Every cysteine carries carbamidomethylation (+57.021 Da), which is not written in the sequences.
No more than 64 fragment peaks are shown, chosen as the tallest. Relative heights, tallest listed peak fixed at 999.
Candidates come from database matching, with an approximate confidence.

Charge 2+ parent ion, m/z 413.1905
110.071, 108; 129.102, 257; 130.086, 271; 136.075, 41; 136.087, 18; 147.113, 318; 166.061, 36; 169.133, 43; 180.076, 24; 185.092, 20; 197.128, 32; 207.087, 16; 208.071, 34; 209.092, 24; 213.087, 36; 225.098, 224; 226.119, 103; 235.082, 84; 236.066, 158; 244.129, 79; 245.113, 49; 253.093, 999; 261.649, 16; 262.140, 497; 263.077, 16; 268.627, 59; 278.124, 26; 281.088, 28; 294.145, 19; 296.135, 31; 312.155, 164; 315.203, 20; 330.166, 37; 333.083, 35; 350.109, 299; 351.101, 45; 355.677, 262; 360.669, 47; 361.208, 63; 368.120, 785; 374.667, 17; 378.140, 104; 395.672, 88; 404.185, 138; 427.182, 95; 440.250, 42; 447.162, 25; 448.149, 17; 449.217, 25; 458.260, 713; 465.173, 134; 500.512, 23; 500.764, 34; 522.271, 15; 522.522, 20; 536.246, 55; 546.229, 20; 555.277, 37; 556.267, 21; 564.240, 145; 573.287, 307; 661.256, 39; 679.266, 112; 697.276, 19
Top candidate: DHDPVDK
Probability correct: 99%
Modified residues: none
Chemical formula: C34H52N10O14
Precursor error: +0.0 ppm
Bond coverage: 6 of 6
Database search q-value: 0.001
Protein's organism: Homo sapiens
Observed mass: 824.366 Da
Order not shown by the fragments: none
Labelled peaks:
m/z 110.071: imm H
m/z 129.102: y1-H2O
m/z 130.086: y1-NH3
m/z 147.113: y1
m/z 169.133: internal PV-CO
m/z 185.092: internal DP-CO
m/z 197.128: internal PV
m/z 213.087: internal DP
m/z 225.098: a2
m/z 235.082: b2-H2O
m/z 244.129: y2-H2O
m/z 245.113: y2-NH3
m/z 253.093: b2
m/z 262.140: y2
m/z 312.155: internal DPV
m/z 350.109: b3-H2O
m/z 355.677: y6²⁺
m/z 361.208: y3
m/z 368.120: b3
m/z 404.185: precursor-H2O²⁺
m/z 427.182: internal DPVD
m/z 440.250: y4-H2O
m/z 447.162: b4-H2O
m/z 449.217: internal HDPV
m/z 458.260: y4
m/z 465.173: b4
m/z 536.246: a5
m/z 546.229: b5-H2O
m/z 555.277: y5-H2O
m/z 564.240: b5
m/z 573.287: y5
m/z 661.256: b6-H2O
m/z 679.266: b6

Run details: Organism: Homo sapiens. Experimental condition: strain: IM-9; material: cells; genotype: overexpression of HA-PTTG1; treatment: anti-HA immunoprecipitation (bait HA-PTTG1); extract: anti-HA agarose immunoprecipitate, SDS-PAGE gel bands. Digestion of the proteins employed trypsin. The fragmentation method was HCD, and the measurements were made on LTQ Orbitrap.